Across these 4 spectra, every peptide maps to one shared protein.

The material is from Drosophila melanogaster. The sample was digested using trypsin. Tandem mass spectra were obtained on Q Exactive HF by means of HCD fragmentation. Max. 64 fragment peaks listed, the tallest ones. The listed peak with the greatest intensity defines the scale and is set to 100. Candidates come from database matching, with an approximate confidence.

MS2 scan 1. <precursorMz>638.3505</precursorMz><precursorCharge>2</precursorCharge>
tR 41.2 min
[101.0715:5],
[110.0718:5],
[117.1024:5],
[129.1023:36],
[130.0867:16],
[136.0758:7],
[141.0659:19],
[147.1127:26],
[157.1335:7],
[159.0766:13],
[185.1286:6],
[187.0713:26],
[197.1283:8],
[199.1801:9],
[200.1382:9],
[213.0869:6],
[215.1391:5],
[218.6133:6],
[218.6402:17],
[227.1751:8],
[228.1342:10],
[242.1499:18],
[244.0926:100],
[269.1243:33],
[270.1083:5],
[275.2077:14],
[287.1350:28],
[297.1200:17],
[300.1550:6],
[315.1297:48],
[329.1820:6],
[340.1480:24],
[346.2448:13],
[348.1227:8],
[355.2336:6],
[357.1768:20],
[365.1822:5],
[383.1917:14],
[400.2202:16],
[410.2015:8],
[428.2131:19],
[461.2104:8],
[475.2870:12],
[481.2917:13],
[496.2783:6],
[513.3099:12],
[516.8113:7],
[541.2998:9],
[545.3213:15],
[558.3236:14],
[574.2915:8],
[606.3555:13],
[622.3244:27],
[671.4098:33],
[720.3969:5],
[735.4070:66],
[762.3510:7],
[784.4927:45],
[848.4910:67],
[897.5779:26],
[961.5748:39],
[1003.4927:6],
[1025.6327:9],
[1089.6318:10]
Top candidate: ADGALLLM[+15.9949]EAKK 99%
Peak assignments:
[101.0715:5] = ?,
[110.0718:5] = ?,
[117.1024:5] = ?,
[129.1023:36] = y1-18,
[130.0867:16] = y1-17,
[136.0758:7] = ?,
[141.0659:19] = ?,
[147.1127:26] = y1,
[157.1335:7] = internal AL-28,
[159.0766:13] = a2,
[185.1286:6] = internal AL,
[187.0713:26] = b2,
[197.1283:8] = ?,
[199.1801:9] = internal LL-28,
[200.1382:9] = internal AK,
[213.0869:6] = ?,
[215.1391:5] = ?,
[218.6133:6] = ?,
[218.6402:17] = ?,
[227.1751:8] = internal LL,
[228.1342:10] = ?,
[242.1499:18] = internal GAL,
[244.0926:100] = b3,
[269.1243:33] = ?,
[270.1083:5] = ?,
[275.2077:14] = y2,
[287.1350:28] = a4,
[297.1200:17] = b4-18,
[300.1550:6] = ?,
[315.1297:48] = b4,
[329.1820:6] = internal EAK,
[340.1480:24] = ?,
[346.2448:13] = y3,
[348.1227:8] = internal M[+15.9949]EA,
[355.2336:6] = internal GALL,
[357.1768:20] = internal DGAL,
[365.1822:5] = ?,
[383.1917:14] = ?,
[400.2202:16] = a5,
[410.2015:8] = b5-18,
[428.2131:19] = b5,
[461.2104:8] = ?,
[475.2870:12] = y4,
[481.2917:13] = y8(2+),
[496.2783:6] = ?,
[513.3099:12] = ?,
[516.8113:7] = y9(2+),
[541.2998:9] = b6,
[545.3213:15] = y10(2+),
[558.3236:14] = y5-64,
[574.2915:8] = ?,
[606.3555:13] = precursor-64(2+),
[622.3244:27] = y5,
[671.4098:33] = y6-64,
[720.3969:5] = ?,
[735.4070:66] = y6,
[762.3510:7] = ?,
[784.4927:45] = y7-64,
[848.4910:67] = y7,
[897.5779:26] = y8-64,
[961.5748:39] = y8,
[1003.4927:6] = ?,
[1025.6327:9] = y10-64,
[1089.6318:10] = y10

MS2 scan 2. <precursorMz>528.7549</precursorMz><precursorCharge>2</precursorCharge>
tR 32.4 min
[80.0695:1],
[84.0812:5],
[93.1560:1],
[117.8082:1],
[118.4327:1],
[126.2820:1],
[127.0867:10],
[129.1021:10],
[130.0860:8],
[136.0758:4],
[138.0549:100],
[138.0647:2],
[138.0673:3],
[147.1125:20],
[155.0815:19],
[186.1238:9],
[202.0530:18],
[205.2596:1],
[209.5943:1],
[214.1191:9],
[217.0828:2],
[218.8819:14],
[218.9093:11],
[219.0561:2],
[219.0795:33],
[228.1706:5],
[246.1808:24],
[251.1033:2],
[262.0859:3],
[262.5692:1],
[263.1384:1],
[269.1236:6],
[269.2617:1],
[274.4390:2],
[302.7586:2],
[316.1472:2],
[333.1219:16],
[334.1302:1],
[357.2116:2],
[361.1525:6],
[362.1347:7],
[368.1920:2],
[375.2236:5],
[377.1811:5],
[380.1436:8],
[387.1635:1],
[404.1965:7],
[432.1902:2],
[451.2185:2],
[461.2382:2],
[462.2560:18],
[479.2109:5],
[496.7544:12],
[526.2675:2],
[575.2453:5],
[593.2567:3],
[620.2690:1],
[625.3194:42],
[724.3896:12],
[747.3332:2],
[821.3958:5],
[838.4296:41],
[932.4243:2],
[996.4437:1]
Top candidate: AM[+15.9949]NVYSEVK 99%
Peak assignments:
[80.0695:1] = ?,
[84.0812:5] = immonium K-17,
[93.1560:1] = ?,
[117.8082:1] = ?,
[118.4327:1] = ?,
[126.2820:1] = ?,
[127.0867:10] = ?,
[129.1021:10] = y1-18,
[130.0860:8] = y1-17,
[136.0758:4] = immonium Y,
[138.0549:100] = ?,
[138.0647:2] = ?,
[138.0673:3] = ?,
[147.1125:20] = y1,
[155.0815:19] = b2-64,
[186.1238:9] = internal NV-28,
[202.0530:18] = ?,
[205.2596:1] = ?,
[209.5943:1] = ?,
[214.1191:9] = internal NV,
[217.0828:2] = internal SE,
[218.8819:14] = ?,
[218.9093:11] = ?,
[219.0561:2] = ?,
[219.0795:33] = b2,
[228.1706:5] = y2-18,
[246.1808:24] = y2,
[251.1033:2] = internal YS,
[262.0859:3] = internal M[+15.9949]N,
[262.5692:1] = ?,
[263.1384:1] = internal VY,
[269.1236:6] = b3-64,
[269.2617:1] = ?,
[274.4390:2] = ?,
[302.7586:2] = ?,
[316.1472:2] = internal SEV,
[333.1219:16] = b3,
[334.1302:1] = ?,
[357.2116:2] = y3-18,
[361.1525:6] = internal M[+15.9949]NV,
[362.1347:7] = internal YSE-18,
[368.1920:2] = b4-64,
[375.2236:5] = y3,
[377.1811:5] = internal NVY,
[380.1436:8] = internal YSE,
[387.1635:1] = ?,
[404.1965:7] = a4,
[432.1902:2] = b4,
[451.2185:2] = ?,
[461.2382:2] = ?,
[462.2560:18] = y4,
[479.2109:5] = internal VYSE,
[496.7544:12] = precursor-64(2+),
[526.2675:2] = ?,
[575.2453:5] = ?,
[593.2567:3] = ?,
[620.2690:1] = ?,
[625.3194:42] = y5,
[724.3896:12] = y6,
[747.3332:2] = b7-64,
[821.3958:5] = y7-17,
[838.4296:41] = y7,
[932.4243:2] = ?,
[996.4437:1] = ?

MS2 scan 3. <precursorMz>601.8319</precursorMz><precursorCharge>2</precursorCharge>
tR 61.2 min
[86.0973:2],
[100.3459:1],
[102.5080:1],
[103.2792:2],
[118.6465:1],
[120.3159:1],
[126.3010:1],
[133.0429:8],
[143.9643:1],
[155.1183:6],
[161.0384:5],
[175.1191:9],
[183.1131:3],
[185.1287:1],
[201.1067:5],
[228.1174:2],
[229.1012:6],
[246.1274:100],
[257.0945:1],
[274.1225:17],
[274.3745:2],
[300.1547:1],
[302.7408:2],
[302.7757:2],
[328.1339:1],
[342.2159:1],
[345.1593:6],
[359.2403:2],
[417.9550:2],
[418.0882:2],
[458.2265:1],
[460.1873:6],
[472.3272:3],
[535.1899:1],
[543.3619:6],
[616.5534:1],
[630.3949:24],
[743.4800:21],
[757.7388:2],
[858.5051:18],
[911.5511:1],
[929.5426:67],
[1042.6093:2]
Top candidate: C[+57.0215]IADLSALALR 99%
Peak assignments:
[86.0973:2] = immonium L/I,
[100.3459:1] = ?,
[102.5080:1] = ?,
[103.2792:2] = ?,
[118.6465:1] = ?,
[120.3159:1] = ?,
[126.3010:1] = ?,
[133.0429:8] = a1,
[143.9643:1] = ?,
[155.1183:6] = ?,
[161.0384:5] = ?,
[175.1191:9] = y1,
[183.1131:3] = ?,
[185.1287:1] = internal IA,
[201.1067:5] = ?,
[228.1174:2] = ?,
[229.1012:6] = ?,
[246.1274:100] = a2,
[257.0945:1] = ?,
[274.1225:17] = b2,
[274.3745:2] = ?,
[300.1547:1] = internal IAD,
[302.7408:2] = ?,
[302.7757:2] = ?,
[328.1339:1] = ?,
[342.2159:1] = y3-17,
[345.1593:6] = b3,
[359.2403:2] = y3,
[417.9550:2] = ?,
[418.0882:2] = ?,
[458.2265:1] = ?,
[460.1873:6] = b4,
[472.3272:3] = y4,
[535.1899:1] = ?,
[543.3619:6] = y5,
[616.5534:1] = ?,
[630.3949:24] = y6,
[743.4800:21] = y7,
[757.7388:2] = ?,
[858.5051:18] = y8,
[911.5511:1] = ?,
[929.5426:67] = y9,
[1042.6093:2] = ?

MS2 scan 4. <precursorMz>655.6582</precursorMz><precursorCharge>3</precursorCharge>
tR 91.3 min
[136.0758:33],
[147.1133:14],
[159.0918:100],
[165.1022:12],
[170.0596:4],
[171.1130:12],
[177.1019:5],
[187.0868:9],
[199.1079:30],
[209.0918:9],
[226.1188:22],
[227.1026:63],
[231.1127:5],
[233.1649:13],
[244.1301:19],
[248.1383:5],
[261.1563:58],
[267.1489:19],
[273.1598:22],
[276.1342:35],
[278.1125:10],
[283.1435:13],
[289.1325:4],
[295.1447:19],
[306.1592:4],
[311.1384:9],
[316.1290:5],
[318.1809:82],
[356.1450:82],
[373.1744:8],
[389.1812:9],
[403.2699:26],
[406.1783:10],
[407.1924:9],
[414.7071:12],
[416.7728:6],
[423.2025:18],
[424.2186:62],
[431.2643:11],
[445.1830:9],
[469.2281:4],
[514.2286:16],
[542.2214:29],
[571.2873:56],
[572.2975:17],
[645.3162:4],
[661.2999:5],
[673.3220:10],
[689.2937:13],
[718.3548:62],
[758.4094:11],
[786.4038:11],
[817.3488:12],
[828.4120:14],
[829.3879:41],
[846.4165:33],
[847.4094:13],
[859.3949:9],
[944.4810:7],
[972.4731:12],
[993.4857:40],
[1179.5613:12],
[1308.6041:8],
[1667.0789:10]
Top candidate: LGFLPEEWFQFFYNK 99%
Peak assignments:
[136.0758:33] = immonium Y,
[147.1133:14] = y1,
[159.0918:100] = immonium W,
[165.1022:12] = ?,
[170.0596:4] = ?,
[171.1130:12] = b2,
[177.1019:5] = ?,
[187.0868:9] = ?,
[199.1079:30] = internal PE-28,
[209.0918:9] = internal PE-18,
[226.1188:22] = ?,
[227.1026:63] = internal PE,
[231.1127:5] = ?,
[233.1649:13] = ?,
[244.1301:19] = y2-17,
[248.1383:5] = internal FQ-28,
[261.1563:58] = y2,
[267.1489:19] = internal FF-28,
[273.1598:22] = ?,
[276.1342:35] = internal FQ,
[278.1125:10] = internal YN,
[283.1435:13] = internal FY-28,
[289.1325:4] = ?,
[295.1447:19] = internal FF,
[306.1592:4] = ?,
[311.1384:9] = internal FY,
[316.1290:5] = internal EW,
[318.1809:82] = b3,
[356.1450:82] = internal PEE,
[373.1744:8] = ?,
[389.1812:9] = ?,
[403.2699:26] = a4,
[406.1783:10] = ?,
[407.1924:9] = y3-17,
[414.7071:12] = ?,
[416.7728:6] = ?,
[423.2025:18] = internal FQF,
[424.2186:62] = y3,
[431.2643:11] = b4,
[445.1830:9] = ?,
[469.2281:4] = internal LPEE,
[514.2286:16] = ?,
[542.2214:29] = internal PEEW,
[571.2873:56] = y4,
[572.2975:17] = ?,
[645.3162:4] = ?,
[661.2999:5] = ?,
[673.3220:10] = ?,
[689.2937:13] = internal PEEWF,
[718.3548:62] = y5,
[758.4094:11] = a7,
[786.4038:11] = b7,
[817.3488:12] = internal PEEWFQ,
[828.4120:14] = ?,
[829.3879:41] = y6-17,
[846.4165:33] = y6,
[847.4094:13] = ?,
[859.3949:9] = ?,
[944.4810:7] = a8,
[972.4731:12] = b8,
[993.4857:40] = y7,
[1179.5613:12] = y8,
[1308.6041:8] = y9,
[1667.0789:10] = ?

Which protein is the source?
ATP synthase subunit b, mitochondrial (ATPsynB, Q94516).

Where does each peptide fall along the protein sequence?
LGFLPEEWFQFFYNK (46-60), ADGALLLMEAKK (150-161), AMNVYSEVK (176-184), CIADLSALALR (229-239).

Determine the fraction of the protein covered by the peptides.
covered=47; length=243 residues; coverage=19%